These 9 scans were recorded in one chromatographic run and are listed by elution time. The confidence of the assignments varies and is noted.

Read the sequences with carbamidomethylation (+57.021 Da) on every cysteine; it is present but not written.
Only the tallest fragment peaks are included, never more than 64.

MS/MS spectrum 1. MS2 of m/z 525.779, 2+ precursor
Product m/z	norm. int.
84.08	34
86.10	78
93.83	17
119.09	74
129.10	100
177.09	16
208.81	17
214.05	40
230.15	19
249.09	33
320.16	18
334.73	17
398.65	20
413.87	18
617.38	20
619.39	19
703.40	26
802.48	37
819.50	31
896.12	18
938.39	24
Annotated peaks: 703.40 y6, 802.48 y7, 249.09 b2, 129.10 y1-H2O, 320.16 a3, 84.08 Imm-K-NH3, 86.10 Imm-L/I
Rank 1: TM(ox)VDELKAK
Reliability: 60%

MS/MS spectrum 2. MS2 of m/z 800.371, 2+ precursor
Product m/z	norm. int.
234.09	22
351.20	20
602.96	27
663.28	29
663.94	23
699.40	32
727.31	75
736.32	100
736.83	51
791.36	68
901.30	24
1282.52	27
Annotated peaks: 791.36 b7
Rank 1: AVEAYQEIMRMQM
Reliability: 25%

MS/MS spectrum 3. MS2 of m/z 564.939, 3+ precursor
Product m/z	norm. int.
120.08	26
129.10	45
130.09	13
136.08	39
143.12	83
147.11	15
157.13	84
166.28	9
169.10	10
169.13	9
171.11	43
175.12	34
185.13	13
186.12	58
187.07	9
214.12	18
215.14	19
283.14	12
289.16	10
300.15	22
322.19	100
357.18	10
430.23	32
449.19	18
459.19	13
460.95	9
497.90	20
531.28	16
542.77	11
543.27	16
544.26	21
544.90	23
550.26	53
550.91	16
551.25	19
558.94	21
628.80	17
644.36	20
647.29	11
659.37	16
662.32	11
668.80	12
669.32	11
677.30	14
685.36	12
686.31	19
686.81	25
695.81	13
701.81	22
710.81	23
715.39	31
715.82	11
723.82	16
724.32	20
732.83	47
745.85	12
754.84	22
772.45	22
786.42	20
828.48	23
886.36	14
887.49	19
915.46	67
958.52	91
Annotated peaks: -
Rank 1: no confident match

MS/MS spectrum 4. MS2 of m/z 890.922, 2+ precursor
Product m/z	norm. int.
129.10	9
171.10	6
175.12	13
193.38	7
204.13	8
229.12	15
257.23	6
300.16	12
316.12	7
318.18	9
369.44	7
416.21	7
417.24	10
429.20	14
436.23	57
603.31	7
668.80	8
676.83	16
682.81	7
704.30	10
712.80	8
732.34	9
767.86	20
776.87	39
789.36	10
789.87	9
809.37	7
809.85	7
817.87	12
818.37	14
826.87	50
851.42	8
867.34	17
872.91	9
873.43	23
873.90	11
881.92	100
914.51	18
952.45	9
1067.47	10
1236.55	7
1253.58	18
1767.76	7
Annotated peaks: -
Rank 1: unassigned

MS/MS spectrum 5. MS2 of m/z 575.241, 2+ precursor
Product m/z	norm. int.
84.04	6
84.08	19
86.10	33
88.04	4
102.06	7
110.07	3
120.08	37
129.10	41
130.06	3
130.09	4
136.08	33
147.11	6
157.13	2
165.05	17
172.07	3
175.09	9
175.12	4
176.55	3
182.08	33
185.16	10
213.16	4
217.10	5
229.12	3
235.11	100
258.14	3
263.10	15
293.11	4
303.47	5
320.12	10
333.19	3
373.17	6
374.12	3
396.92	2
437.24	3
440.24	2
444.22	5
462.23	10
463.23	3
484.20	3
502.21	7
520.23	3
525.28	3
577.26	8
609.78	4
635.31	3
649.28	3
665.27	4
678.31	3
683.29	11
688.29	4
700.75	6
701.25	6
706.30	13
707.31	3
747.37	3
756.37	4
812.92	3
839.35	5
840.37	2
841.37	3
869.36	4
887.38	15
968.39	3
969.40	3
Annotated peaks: 182.08 y1, 683.29 y5, 887.38 y7, 263.10 b2, 320.12 b3, 839.35 b7, 968.39 b8, 293.11 y2-H2O, 665.27 y5-H2O, 869.36 y7-H2O, 88.04 a1, 235.11 a2, 258.14 int(KE), 373.17 int(KED), 374.12 int(EDE), 462.23 int(GFKE), 502.21 int(KEDE), 84.04 Imm-E-H2O, 84.08 Imm-K-NH3, 102.06 Imm-E, 120.08 Imm-F, 136.08 Imm-Y, 969.40 b8 iso1
Rank 1: DFGFKEDEY
Reliability: 70%

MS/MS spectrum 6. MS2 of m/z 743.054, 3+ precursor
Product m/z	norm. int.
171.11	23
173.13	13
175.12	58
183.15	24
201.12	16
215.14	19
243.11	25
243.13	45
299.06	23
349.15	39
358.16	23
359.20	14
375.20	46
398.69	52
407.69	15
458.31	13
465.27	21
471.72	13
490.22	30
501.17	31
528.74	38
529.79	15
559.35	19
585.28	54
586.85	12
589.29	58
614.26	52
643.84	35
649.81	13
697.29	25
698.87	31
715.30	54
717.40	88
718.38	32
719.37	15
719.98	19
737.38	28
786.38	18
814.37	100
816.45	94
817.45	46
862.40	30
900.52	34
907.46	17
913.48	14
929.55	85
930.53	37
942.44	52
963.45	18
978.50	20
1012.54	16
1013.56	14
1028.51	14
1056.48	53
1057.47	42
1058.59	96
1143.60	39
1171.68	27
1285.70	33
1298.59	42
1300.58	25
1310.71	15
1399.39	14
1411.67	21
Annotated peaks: -
Rank 1: no confident match

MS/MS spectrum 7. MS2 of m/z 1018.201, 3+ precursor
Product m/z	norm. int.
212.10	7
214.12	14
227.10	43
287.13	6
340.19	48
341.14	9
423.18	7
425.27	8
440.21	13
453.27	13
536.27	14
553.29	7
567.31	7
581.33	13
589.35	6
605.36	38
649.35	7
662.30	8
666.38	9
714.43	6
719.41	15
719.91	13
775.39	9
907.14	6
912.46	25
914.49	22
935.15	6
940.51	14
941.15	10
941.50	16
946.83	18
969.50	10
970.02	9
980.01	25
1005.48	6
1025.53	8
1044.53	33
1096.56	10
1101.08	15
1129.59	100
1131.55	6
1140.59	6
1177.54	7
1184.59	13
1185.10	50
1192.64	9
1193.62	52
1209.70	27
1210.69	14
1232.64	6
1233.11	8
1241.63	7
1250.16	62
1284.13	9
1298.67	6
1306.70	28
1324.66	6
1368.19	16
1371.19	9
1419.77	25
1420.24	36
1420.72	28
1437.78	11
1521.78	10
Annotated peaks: -
Rank 1: not identified
Several fragments fit a peptide of similar m/z: VNPELLQGLEMFQDLDLRPENLQAIR [z=3] - 214.12 b2, 440.21 b4, 553.29 b5, 666.38 b6, 714.43 y6, 1209.70 y10

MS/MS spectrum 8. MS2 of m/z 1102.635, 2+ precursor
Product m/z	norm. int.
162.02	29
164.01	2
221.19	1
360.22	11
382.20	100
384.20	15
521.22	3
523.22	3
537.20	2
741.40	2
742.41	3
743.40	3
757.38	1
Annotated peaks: -
Rank 1: none found

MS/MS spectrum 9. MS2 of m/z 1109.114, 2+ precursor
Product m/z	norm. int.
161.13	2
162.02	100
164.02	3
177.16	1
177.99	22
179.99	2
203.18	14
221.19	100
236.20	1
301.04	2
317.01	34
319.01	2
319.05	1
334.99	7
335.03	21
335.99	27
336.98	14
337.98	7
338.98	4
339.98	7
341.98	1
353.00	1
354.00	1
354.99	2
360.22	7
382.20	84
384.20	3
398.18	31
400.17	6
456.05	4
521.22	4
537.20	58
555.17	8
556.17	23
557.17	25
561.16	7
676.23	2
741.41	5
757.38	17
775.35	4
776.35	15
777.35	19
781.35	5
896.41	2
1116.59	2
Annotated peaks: -
Rank 1: no reliable match

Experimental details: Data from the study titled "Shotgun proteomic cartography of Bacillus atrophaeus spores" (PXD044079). Organism: Bacillus atrophaeus ATCC 9372. Experimental condition: strain: ATCC 9372; material: spores; extract: SDS-PAGE single band, trypsin digest. Proteins were subjected to digestion with trypsin. Data acquired on Q Exactive HF.